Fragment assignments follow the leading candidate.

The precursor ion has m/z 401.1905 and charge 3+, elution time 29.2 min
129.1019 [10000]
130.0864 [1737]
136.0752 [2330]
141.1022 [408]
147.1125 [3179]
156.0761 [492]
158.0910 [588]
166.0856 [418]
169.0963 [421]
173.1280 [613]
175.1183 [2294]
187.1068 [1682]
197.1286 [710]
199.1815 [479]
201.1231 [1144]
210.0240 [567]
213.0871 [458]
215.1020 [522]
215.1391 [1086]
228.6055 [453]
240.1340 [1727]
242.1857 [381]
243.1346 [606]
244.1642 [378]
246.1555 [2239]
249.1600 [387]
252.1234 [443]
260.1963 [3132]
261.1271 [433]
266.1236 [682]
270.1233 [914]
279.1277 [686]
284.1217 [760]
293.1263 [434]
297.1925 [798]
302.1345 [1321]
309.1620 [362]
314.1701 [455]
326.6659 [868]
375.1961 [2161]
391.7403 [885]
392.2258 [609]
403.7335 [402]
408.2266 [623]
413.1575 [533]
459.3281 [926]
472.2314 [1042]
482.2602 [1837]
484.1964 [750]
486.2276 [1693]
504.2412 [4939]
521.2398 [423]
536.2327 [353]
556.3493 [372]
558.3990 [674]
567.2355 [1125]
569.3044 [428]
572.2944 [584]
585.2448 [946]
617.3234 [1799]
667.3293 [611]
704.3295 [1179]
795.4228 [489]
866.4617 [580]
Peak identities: 175.1183 = y1, 246.1555 = y2, 375.1961 = y3, 504.2412 = y4, 617.3234 = y5, 309.1620 = y5++, 266.1236 = b3, 413.1575 = b4, 484.1964 = b5, 585.2448 = b6, 293.1263 = b6++, 158.0910 = y1-NH3, 486.2276 = y4-H2O, 567.2355 = b6-H2O, 284.1217 = b6-H2O++
What it could be: {"AGHM(ox)ATLEEAR": "99%"}
Modifications: oxidation on M4; Precursor mass error: -5.0 ppm; Explained intensity: 29%; Backbone bonds with an ion: 8 of 10; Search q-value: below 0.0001

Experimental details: Biological source: Cricetulus griseus. Proteins were proteolysed with trypsin. Instrument used: Orbitrap Eclipse. Fragmentation used: HCD.